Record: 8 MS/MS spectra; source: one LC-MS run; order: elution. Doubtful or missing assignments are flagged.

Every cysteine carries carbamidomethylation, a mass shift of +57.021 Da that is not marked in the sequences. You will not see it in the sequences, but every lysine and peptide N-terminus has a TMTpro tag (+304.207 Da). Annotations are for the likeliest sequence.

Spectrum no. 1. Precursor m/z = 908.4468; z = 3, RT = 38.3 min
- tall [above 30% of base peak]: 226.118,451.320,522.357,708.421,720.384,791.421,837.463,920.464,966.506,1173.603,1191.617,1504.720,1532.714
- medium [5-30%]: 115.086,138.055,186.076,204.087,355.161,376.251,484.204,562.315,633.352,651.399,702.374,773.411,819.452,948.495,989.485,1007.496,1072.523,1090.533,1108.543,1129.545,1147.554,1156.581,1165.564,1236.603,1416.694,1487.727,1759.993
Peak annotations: 1191.617 is y8 | 920.464 is b7 | 708.421 is y4 | 522.357 is y2 | 791.421 is b6 | 1532.714 is b15 | 451.320 is y1 | 837.463 is y5 | 720.384 is b5 | 966.506 is y6 | 1504.720 is a15 | 1173.603 is y8-H2O | 226.118 is int(PQ) | 773.411 is b6-H2O | 1007.496 is b8 | 1147.554 is b10-H2O | 355.161 is int(PQE) | 633.352 is b4 | 702.374 is b5-H2O | 1236.603 is b11 | 562.315 is b3 | 1090.533 is b9-H2O | 651.399 is y3 | 484.204 is int(PQEE) | 989.485 is b8-H2O | 948.495 is y6-H2O | 1108.543 is b9 | 1165.564 is b10 | 1416.694 is y11 | 819.452 is y5-H2O | 1487.727 is y12 | 376.251 is b1
Peptide: AGEASAESTGAAD(-h2o)GAPQEEGEAK (80%)

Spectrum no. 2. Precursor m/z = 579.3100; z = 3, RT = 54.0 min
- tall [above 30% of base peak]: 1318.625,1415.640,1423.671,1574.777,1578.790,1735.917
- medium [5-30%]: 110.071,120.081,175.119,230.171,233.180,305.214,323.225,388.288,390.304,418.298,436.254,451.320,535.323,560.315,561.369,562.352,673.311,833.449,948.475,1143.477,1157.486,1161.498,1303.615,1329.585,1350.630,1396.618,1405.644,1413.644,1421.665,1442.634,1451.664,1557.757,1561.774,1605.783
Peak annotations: 1735.917 is prec | 1318.625 is y9 | 418.298 is b1 | 451.320 is y1 | 305.214 is intact tag | 390.304 is a1 | 948.475 is y5
Peptide: IPSGEDCSLK, carrying a sodium ion in place of a proton (+21.982 Da) at an undetermined site (35%)

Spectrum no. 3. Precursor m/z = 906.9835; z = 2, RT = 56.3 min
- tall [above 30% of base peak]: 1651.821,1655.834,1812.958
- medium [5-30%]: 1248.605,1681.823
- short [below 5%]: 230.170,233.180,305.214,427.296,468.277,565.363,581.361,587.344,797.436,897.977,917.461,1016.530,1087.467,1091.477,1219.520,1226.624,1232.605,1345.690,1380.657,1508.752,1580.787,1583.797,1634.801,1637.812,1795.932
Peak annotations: nothing assigned
Peptide: no reliable match

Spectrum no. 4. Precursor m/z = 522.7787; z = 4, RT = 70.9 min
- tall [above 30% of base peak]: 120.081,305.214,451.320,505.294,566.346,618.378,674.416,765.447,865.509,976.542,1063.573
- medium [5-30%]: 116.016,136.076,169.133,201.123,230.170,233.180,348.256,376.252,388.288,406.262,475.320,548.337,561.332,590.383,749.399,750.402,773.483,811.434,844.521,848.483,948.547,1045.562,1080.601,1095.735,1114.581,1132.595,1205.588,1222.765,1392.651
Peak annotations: 451.320 is y1 | 618.378 is b3 | 120.081 is imm(F) | 505.294 is b2 | 566.346 is y2 | 305.214 is intact tag | 976.542 is b6 | 1063.573 is b7 | 765.447 is b4 | 1045.562 is b7-H2O | 376.252 is b1 | 548.337 is y2-H2O | 948.547 is a6 | 848.483 is b5 | 1205.588 is b8-H2O | 590.383 is a3 | 348.256 is a1 | 1392.651 is b10-NH3
Peptide: AELFT(-h2o)QSCADLDK (65%); AELFTQS(-h2o)CADLDK (20%)

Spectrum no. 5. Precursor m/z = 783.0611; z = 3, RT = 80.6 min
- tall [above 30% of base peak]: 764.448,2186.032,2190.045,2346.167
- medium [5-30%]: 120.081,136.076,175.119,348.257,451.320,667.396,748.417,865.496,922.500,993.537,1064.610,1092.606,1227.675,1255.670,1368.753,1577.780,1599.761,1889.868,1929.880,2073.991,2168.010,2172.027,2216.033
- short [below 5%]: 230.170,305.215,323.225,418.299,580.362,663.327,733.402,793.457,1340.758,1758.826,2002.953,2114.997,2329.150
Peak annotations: 1599.761 is y14 | 175.119 is y1 | 1929.880 is y18 | 748.417 is b5 | 1889.868 is b15 | 2073.991 is b17 | 2002.953 is b16 | 1758.826 is b14 | 733.402 is y7 | 305.215 is intact tag | 418.299 is b1
Peptide: ISGADINSICQESGMLAVR with a sodium ion in place of a proton (+21.982 Da); the site is not settled (40%)

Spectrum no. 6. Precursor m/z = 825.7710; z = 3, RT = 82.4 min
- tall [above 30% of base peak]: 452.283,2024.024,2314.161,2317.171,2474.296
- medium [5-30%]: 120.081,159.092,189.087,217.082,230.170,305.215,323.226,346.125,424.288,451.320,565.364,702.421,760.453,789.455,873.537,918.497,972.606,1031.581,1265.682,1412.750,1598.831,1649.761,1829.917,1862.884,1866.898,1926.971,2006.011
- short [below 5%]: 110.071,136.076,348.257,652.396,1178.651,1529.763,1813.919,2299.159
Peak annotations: 2024.024 is y18 | 452.283 is b1 | 1926.971 is y17 | 451.320 is y1 | 424.288 is a1 | 305.215 is intact tag | 1829.917 is y16 | 120.081 is imm(F) | 2006.011 is y18-H2O | 652.396 is y4
Peptide: FPPGLEAAEQSAEGLGSGK, carrying a sodium ion in place of a proton (+21.982 Da) at an undetermined site (35%)

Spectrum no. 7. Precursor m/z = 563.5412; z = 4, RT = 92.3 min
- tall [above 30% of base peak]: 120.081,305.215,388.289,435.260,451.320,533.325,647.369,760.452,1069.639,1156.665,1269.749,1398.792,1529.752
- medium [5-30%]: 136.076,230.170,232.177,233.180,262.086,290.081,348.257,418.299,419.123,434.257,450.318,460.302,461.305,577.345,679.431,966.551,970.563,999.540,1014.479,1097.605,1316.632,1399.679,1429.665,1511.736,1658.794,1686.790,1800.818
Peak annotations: 451.320 is y1 | 647.369 is b3 | 305.215 is intact tag | 533.325 is b2 | 760.452 is b4 | 418.299 is b1 | 1399.679 is b9 | 1800.818 is b13 | 1658.794 is a12 | 1686.790 is b12
Peptide: LDNLMLELDGTENK + a calcium ion in place of two protons (+37.947 Da) (site open) (90%)

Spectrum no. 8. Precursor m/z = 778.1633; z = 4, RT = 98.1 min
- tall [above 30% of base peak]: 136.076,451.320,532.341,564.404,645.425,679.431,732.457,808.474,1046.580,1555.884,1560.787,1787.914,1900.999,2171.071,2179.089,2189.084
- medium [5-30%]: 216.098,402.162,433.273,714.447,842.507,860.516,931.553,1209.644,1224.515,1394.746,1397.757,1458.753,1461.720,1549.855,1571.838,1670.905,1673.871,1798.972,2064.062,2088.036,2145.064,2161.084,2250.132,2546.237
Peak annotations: 645.425 is b4 | 532.341 is b3 | 451.320 is y1 | 1787.914 is y12 | 1046.580 is b8 | 679.431 is y3 | 2171.071 is b17-H2O | 564.404 is y2 | 732.457 is b5 | 136.076 is imm(Y) | 808.474 is y4 | 1560.787 is y10 | 1900.999 is y13 | 2189.084 is b17 | 2179.089 is y15 | 714.447 is b5-H2O | 2064.062 is y14 | 2088.036 is b16 | 2250.132 is y16 | 931.553 is b7 | 2546.237 is b20 | 1549.855 is b12 | 860.516 is b6 | 1673.871 is y11 | 842.507 is b6-H2O | 1461.720 is y9 | 433.273 is b2 | 216.098 is int(SQ) | 1209.644 is b9 | 2161.084 is y15-H2O | 402.162 is int(SQAD)
Peptide: AGVLSQADYLNLVQCETLEDLK and a sodium ion in place of a proton (+21.982 Da), position not fixed by the fragments (90%)

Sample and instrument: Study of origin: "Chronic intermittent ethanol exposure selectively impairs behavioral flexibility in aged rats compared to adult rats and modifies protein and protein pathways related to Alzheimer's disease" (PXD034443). The origin of the sample is Rattus norvegicus. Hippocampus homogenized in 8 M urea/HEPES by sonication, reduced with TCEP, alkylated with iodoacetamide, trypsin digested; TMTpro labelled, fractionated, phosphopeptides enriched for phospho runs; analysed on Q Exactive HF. Recorded for this sample: material: hippocampus; time: aged (70 weeks old at start); tmt mix: ethanol gavage and water gavage rats; fraction: 1. The proteins had been digested by trypsin. MS instrument: Q Exactive HF.